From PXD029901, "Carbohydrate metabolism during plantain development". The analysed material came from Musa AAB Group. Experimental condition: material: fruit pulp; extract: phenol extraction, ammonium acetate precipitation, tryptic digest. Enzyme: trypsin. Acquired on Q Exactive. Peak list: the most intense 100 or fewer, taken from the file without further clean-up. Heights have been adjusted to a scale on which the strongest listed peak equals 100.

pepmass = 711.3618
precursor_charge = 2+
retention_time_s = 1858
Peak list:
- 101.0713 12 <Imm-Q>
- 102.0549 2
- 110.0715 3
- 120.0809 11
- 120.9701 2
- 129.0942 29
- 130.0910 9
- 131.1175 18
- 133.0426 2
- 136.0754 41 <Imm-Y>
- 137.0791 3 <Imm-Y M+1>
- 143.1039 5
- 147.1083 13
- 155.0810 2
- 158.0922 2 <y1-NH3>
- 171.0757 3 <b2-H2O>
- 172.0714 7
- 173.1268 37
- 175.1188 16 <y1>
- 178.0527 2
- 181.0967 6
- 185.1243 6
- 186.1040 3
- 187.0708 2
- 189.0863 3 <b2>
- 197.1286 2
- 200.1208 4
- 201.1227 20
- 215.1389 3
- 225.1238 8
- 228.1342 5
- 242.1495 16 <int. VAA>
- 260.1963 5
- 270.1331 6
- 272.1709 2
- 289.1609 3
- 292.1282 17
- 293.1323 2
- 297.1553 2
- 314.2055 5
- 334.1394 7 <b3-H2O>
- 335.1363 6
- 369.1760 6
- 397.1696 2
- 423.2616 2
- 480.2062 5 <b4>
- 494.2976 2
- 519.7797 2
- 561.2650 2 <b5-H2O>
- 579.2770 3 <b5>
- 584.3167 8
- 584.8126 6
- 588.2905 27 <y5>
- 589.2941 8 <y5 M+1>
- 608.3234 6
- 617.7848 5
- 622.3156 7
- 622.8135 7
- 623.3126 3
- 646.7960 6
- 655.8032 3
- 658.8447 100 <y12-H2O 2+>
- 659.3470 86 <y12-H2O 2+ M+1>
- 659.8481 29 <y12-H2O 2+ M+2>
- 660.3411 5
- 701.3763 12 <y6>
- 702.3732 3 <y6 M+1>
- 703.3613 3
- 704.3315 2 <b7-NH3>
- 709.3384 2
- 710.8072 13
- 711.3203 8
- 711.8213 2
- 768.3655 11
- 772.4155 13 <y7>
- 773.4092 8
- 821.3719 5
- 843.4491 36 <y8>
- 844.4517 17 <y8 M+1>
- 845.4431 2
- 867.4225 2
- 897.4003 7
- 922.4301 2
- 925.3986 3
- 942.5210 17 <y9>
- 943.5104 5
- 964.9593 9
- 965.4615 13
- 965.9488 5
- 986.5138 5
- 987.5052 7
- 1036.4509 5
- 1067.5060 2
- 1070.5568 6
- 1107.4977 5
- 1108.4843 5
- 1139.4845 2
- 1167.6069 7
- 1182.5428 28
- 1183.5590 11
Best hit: STYQVAALPMNAR (prob. 99%)
Modified residues: none
Calculated monoisotopic mass: 1420.7133 Da
Neutral mass: 1420.709 Da